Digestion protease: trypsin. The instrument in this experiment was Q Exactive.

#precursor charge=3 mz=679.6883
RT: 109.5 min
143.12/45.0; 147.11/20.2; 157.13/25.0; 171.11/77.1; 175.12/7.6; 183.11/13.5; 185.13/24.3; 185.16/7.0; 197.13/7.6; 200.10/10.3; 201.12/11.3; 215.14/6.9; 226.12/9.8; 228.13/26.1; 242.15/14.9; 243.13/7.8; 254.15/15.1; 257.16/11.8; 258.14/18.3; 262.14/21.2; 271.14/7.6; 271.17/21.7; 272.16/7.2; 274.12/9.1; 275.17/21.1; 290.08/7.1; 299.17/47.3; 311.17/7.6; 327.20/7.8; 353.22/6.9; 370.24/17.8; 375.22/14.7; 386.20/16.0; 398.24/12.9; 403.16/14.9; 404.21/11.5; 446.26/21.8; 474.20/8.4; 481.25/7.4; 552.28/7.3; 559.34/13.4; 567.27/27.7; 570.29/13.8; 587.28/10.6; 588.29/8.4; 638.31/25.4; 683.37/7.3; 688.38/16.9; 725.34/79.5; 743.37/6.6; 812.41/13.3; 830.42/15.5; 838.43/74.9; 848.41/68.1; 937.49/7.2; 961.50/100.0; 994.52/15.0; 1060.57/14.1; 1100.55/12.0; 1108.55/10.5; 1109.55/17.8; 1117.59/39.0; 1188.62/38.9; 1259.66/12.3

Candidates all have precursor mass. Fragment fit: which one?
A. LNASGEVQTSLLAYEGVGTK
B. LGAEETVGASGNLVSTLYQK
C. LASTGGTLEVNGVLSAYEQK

Answer C: LASTGGTLEVNGVLSAYEQK. Matched b and y fragment ions: 6 for A, 4 for B and 15 for C.

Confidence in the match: 99%
Identified fragments:
m/z 147.11: y_1
m/z 157.13: a_2
m/z 185.13: b_2
m/z 254.15: b_3-18
m/z 257.16: y_2-18
m/z 258.14: y_2-17
m/z 271.14: internal-VNG
m/z 272.16: b_3
m/z 275.17: y_2
m/z 386.20: y_3-18
m/z 404.21: y_3
m/z 567.27: y_4
m/z 570.29: b_7-18
m/z 588.29: b_7
m/z 638.31: y_5
m/z 683.37: b_8-18
m/z 725.34: y_6
m/z 812.41: b_9-18
m/z 830.42: b_9
m/z 838.43: y_7
m/z 937.49: y_8
m/z 994.52: y_9
m/z 1100.55: b_12
m/z 1108.55: y_10